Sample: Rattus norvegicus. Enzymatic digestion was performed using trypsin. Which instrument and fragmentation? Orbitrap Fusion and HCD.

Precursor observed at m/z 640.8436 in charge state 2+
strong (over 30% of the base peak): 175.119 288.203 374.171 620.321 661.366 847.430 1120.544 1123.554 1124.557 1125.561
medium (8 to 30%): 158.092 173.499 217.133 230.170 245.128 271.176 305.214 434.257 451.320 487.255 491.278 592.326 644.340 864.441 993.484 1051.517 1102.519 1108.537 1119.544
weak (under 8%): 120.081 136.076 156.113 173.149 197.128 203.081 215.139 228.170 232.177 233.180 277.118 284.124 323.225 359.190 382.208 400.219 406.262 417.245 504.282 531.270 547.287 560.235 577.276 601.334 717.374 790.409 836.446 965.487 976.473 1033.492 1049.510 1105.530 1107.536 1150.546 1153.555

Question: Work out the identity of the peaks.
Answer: {"120.08": "immonium F", "158.09": "y1-NH3", "175.12": "y1", "217.13": "int. PF-CO", "245.13": "int. PF", "271.18": "y2-NH3", "277.12": "int. FE", "284.12": "int. GEP", "288.20": "y2", "305.21": "cleaved tag", "374.17": "int. EPF", "400.22": "y3-NH3", "406.26": "a1", "417.25": "y3", "434.26": "b1", "487.26": "int. PFEL", "491.28": "b2", "547.29": "y4-NH3", "592.33": "a3", "620.32": "b3", "644.34": "y5-NH3", "661.37": "y5", "717.37": "b4", "790.41": "y6", "836.45": "a5", "847.43": "y7", "864.44": "b5", "965.49": "a6", "993.48": "b6"}

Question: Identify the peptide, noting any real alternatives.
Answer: [TMTpro]-EGEPFELR
ID confidence: very high, 99%

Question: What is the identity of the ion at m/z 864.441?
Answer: mz=864.441; ion=b5; description=the first 5 residues (EGEPF), charge 1+